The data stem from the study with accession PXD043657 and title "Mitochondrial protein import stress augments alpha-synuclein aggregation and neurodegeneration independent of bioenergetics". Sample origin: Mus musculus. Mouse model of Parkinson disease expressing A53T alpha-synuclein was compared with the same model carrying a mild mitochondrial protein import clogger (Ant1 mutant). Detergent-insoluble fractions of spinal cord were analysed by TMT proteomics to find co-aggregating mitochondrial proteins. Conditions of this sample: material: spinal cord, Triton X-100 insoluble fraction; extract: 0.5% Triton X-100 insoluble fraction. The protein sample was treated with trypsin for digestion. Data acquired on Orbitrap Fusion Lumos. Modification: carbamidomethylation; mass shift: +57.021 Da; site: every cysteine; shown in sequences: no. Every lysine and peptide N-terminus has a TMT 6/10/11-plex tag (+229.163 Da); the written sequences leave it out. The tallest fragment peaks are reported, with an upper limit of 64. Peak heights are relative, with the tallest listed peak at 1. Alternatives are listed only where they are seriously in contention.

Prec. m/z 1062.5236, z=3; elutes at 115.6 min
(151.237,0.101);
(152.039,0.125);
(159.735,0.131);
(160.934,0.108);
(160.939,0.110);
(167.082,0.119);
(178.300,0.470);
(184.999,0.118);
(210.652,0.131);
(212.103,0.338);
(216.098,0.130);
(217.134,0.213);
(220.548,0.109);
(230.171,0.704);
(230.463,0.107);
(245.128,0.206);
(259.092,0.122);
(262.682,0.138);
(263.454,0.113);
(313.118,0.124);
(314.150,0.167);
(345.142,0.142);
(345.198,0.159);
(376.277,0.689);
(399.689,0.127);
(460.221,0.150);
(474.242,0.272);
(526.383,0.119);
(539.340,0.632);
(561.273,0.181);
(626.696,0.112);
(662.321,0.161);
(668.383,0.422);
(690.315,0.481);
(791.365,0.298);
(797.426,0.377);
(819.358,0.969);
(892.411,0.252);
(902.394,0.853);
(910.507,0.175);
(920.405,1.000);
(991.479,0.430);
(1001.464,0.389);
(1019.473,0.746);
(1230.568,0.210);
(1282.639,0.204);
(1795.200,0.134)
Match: DESEETVPNPFSQLTDQELEEYK
Reliability: firm
PTMs: only the fixed ones
Chemical formula: C133[13C]8H215N29[15N]2O52
Monoisotopic mass: 3184.5341 Da
Bond coverage: 14 of 22
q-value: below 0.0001
Neutral mass: 3184.549 Da
Order not shown by the fragments: P8-N9, P10-T15, D16-E18
Ions assigned: internal PN 212.103 | internal SQ 216.098 | internal PF-CO 217.134 | intact tag 230.171 | internal PF 245.128 | internal EE 259.092 | internal TDQ 345.142 | b1 345.198 | y1 376.277 | internal PFSQ 460.221 | b2 474.242 | y2 539.340 | b3 561.273 | a4 662.321 | y3 668.383 | b4 690.315 | a5 791.365 | y4 797.426 | b5 819.358 | a6 892.411 | b6-H2O 902.394 | y5 910.507 | b6 920.405 | a7 991.479 | b7-H2O 1001.464 | b7 1019.473 | b9 1230.568 | y8 1282.639